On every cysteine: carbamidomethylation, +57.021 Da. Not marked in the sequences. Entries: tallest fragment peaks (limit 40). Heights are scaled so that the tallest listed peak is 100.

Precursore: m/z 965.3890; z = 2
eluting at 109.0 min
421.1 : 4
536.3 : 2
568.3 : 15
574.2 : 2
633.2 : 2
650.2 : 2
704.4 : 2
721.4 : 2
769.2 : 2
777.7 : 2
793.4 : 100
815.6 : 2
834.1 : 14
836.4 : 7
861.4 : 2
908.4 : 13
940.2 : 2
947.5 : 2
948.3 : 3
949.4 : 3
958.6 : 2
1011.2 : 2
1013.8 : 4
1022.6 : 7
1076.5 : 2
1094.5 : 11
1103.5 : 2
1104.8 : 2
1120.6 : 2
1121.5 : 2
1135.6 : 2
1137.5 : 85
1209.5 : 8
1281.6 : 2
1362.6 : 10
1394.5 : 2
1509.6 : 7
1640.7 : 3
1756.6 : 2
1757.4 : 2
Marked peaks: 421.1 [y3]; 568.3 [y4]; 793.4 [y7]; 908.4 [y8]; 1094.5 [y10]; 1209.5 [y11]; 536.3 [b4]; 650.2 [b5]; 721.4 [b6]; 836.4 [b7]; 1022.6 [b9]; 1137.5 [b10]; 1362.6 [b13]; 1509.6 [b14]; 1640.7 [b15]; 704.4 [b6-NH3]
Rank 1: YVLCNADEGDPGAFMDR (99%)
PTMs: only the fixed ones
Formula: C81H120N22O29S2
Share of listed intensity explained: 82%
Backbone bonds with an ion: 9 of 16
Protein's organism: Desulfococcus multivorans
Stretches of unproven order: Y1-C4, E8-G9, P11-A13, D16-R17

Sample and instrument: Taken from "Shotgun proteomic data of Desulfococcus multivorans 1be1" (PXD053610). Sample species: Desulfococcus multivorans DSM 2059. Proteogenomic study of how Desulfobacteraceae sulfate-reducing bacteria achieve nutritional versatility. Desulfococcus multivorans 1be1 was grown on many single substrates (17 conditions), and whole-cell soluble proteomes from three biological replicates per substrate were profiled by shotgun LC-MS/MS to find substrate-specific and constitutive proteins. Cell pellets lysed in urea/thiourea buffer, reduced (DTT), alkylated (iodoacetamide), trypsin in-solution digest; nanoLC trap-column with 25 cm C18, 240-min gradient; captive spray ESI, amaZon speed ETD ion trap, positive mode, top-20 MS/MS. Recorded for this sample: strain: 1be1 (DSM 2059); material: cells; extract: whole-cell lysate, tryptic digest (soluble proteins, shotgun). Digestion enzyme: trypsin. Instrument of acquisition: Bruker Daltonics amaZon series. Fragment m/z values are accurate only to about 0.5.